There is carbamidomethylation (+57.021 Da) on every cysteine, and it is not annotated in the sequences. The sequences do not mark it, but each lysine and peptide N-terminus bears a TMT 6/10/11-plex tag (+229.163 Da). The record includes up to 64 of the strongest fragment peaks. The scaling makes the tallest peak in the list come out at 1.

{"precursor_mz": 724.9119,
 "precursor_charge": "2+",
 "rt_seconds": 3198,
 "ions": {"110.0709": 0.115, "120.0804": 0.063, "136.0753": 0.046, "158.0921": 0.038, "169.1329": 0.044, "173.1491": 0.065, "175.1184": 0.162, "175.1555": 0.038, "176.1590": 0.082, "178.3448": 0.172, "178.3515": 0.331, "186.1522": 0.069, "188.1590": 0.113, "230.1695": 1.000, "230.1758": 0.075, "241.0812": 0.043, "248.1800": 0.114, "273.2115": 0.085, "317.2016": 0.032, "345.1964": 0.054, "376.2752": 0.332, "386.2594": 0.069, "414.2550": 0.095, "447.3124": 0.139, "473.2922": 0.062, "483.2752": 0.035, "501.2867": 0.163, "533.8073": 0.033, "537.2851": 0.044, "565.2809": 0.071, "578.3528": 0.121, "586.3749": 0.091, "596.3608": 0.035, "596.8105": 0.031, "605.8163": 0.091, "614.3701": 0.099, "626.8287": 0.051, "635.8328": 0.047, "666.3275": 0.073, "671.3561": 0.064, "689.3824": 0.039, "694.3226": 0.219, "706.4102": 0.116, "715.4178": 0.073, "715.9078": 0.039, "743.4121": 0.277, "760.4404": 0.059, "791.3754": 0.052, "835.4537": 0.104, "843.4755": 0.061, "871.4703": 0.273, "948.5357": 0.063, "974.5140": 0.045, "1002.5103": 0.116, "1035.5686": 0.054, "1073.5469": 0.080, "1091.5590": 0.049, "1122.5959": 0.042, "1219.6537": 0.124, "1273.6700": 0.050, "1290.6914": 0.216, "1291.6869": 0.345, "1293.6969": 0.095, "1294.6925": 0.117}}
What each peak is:
- y1 +K, 376.2752
- y2 +A, 447.3124
- y3 +M, 578.3528
- y4 +Q, 706.4102
- y5 +E, 835.4537
- y6 +L, 948.5357
- y7 +S, 1035.5686
- y8 +S, 1122.5959
- b2 +PS, 414.2550
- b3 +S, 501.2867
- b4 +L, 614.3701
- b5 +E, 743.4121
- b6 +Q, 871.4703
- b7 +M, 1002.5103
- b8 +A, 1073.5469
- y4-NH3, 689.3824
- y4-NH3²⁺, 345.1964
- b3-H2O, 483.2752
- b4-H2O, 596.3608
- a2, 386.2594
- a3, 473.2922
- a4, 586.3749
- a5, 715.4178
- a6, 843.4755
- a7, 974.5140
- prec-H2O²⁺, 715.9078
- whole tag, 230.1695
Best candidate: PSSLEQMAK
Reliability: 99%
Alternatives: nothing close
Modifications: only the fixed ones
Order not shown by the fragments: none

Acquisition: Organisms in this study: Homo sapiens and Mus musculus. Experimental condition: material: patient-derived xenograft tumor; clinical group: ER-positive breast cancer; fraction: 04. Proteins were digested with trypsin. Fragment spectra were generated by HCD and measured on LTQ Orbitrap.